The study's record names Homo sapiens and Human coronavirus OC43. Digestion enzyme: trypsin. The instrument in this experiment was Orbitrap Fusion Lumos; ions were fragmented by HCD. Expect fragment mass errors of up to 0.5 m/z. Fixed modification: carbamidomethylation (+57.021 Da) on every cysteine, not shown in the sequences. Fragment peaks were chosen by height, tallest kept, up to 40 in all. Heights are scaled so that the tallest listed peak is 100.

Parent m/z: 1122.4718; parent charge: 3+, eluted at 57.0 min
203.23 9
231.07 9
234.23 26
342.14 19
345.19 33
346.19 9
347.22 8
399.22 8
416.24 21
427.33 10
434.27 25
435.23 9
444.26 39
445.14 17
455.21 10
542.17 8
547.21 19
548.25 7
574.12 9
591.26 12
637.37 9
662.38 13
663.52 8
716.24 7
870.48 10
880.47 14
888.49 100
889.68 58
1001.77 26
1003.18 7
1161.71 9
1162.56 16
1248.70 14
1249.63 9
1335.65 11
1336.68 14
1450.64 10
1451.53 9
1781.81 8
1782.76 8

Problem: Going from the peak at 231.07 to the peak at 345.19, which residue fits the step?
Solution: Observed 114.12, residue mass 114.04, matched to asparagine (N).

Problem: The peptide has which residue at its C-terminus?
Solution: Lysine, K.

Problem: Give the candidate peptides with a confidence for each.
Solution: {"DDNVFSDSSEQVNFDSEDSSCLPEDLSLSK": "99%"}

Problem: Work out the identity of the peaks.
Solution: y8+ at 888.49 | y8+ isotope at 889.68 | b4+ at 444.26 | b3+ at 345.19 | y9+ at 1001.77 | y2+ at 234.23 | y4+ at 434.27 | y4-H2O+ or a4+ at 416.24 | y5+ at 547.21 | y11+ at 1248.70 | b8+ at 880.47 | y6+ at 662.38 | b5+ at 591.26 | y12+ at 1335.65 | y8-H2O+ at 870.48 | y13+ at 1450.64 | b5-NH3+ at 574.12 | y4+ isotope at 435.23 | y10+ at 1161.71 | a2+ at 203.23 | b2+ at 231.07 | y11+ isotope at 1249.63 | y13+ isotope at 1451.53 | y16+ isotope at 1782.76 | y16+ at 1781.81 | y5+ isotope at 548.25

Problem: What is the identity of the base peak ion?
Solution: At m/z 888.49: y8+, corresponding to the last 8 residues (PEDLSLSK), charge 1+.

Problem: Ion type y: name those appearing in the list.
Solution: y2, y4, y5, y6, y8, y9, y10, y11, y12, y13 and y16.

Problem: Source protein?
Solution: Zinc finger and BTB domain-containing protein 21 (ZBTB21, Q9ULJ3, Homo sapiens), residues 843 to 872.

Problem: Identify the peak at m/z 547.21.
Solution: The peak at m/z 547.21 is y5+: the last 5 residues (LSLSK), charge 1+.